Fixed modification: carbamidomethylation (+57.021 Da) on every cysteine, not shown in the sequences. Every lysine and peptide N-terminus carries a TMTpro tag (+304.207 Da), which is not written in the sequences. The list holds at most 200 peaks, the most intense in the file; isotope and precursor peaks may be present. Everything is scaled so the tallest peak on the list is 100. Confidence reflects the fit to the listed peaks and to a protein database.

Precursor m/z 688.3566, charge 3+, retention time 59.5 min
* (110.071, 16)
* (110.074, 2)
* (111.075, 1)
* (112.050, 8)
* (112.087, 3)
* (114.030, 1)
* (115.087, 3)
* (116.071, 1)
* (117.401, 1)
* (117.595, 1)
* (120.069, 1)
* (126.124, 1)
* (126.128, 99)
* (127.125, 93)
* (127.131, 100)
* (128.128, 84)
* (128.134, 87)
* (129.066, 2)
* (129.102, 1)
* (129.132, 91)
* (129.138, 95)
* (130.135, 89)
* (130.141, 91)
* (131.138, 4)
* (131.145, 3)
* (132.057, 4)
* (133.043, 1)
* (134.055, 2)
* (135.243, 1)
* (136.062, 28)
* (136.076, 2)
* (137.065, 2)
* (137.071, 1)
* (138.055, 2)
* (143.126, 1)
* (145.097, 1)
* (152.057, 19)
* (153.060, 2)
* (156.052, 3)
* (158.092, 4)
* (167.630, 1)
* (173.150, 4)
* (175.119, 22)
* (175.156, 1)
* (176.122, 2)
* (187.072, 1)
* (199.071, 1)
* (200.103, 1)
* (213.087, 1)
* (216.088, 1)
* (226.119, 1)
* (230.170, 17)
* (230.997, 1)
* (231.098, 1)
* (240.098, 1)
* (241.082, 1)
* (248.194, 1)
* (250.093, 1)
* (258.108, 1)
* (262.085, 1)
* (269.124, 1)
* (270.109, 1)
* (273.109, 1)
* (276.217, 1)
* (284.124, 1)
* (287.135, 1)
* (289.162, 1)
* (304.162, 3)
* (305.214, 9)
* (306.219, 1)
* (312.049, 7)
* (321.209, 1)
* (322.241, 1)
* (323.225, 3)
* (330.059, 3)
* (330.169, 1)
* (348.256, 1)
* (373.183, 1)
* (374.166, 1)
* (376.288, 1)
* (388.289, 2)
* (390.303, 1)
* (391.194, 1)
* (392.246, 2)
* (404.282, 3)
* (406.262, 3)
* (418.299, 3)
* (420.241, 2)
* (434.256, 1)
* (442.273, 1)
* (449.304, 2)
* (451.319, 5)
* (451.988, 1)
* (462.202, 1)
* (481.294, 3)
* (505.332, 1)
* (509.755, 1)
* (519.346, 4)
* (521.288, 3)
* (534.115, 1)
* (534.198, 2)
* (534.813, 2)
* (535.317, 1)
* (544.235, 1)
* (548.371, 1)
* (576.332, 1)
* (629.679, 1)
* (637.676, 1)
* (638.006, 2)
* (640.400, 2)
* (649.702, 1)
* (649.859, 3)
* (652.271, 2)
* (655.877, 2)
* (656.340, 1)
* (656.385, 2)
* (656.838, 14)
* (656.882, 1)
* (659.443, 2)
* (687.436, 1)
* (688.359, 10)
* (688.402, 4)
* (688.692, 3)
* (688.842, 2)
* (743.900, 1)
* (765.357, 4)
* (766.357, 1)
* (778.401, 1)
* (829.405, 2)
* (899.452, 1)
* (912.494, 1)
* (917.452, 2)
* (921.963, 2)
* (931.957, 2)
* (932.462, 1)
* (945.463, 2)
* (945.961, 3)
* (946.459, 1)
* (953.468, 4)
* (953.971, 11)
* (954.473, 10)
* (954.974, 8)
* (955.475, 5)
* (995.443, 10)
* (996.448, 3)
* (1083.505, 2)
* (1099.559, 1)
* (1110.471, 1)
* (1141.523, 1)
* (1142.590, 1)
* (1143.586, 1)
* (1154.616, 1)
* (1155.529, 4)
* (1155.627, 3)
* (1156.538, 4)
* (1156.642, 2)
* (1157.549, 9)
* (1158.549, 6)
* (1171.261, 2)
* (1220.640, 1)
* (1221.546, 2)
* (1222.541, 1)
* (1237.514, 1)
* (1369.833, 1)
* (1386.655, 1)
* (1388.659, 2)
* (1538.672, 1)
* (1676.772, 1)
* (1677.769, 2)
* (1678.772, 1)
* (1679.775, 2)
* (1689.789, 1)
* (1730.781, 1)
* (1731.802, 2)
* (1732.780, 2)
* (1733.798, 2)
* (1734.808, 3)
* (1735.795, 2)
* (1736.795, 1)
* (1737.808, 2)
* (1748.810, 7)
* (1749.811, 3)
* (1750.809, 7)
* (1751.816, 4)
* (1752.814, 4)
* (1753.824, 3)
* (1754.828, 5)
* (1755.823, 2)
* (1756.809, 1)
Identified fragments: 175.12 = y1+ +R, 304.16 = y2+ +E, 391.19 = y3+ +S, 652.27 = y5+ +TC, 765.36 = y6+ +I, 995.44 = y8+ +TE, 1110.47 = y9+ +D, 829.41 = y11++ +DK, 406.26 = b1+ +T, 521.29 = b2+ +D, 534.81 = b4++ +KD, 649.86 = b6++ +TE, 158.09 = y1-NH3+, 287.14 = y2-NH3+, 373.18 = y3-H2O+, 374.17 = y3-NH3+, 534.20 = y4-NH3+, 576.33 = b5-H2O++, 688.36 = precursor+++, 112.09 = immonium R-NH3, 133.04 = immonium C(cam), 305.21 = whole tag, 126.12 = reporter, 126.13 = reporter, 127.13 = reporter, 127.13 = reporter, 128.13 = reporter, 128.13 = reporter, 129.13 = reporter, 129.14 = reporter, 130.14 = reporter, 130.14 = reporter, 131.14 = reporter, 131.15 = reporter, 176.12 = y1+ iso1, 306.22 = whole tag iso1, 535.32 = b4++ iso1, 688.69 = precursor+++ iso1, 766.36 = y6+ iso1, 996.45 = y8+ iso1
Sequence: TDKDTEITCSER 0.99
Molecular formula: C72[13C]14H145N19[15N]4O32S; Theoretical neutral mass: 2062.0498 Da; Precursor error: -0.9 ppm; Cleavages seen: 9 of 11; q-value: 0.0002; From protein: Epithelial cell adhesion molecule (EPCAM, P16422); Position in protein: 127-138; Measured neutral mass: 2062.048 Da

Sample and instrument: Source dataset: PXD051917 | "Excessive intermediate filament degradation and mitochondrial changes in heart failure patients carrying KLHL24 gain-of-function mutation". Sample source (organism): Homo sapiens. Peptides were produced with trypsin as the protease. Instrument: Orbitrap Exploris 480, HCD.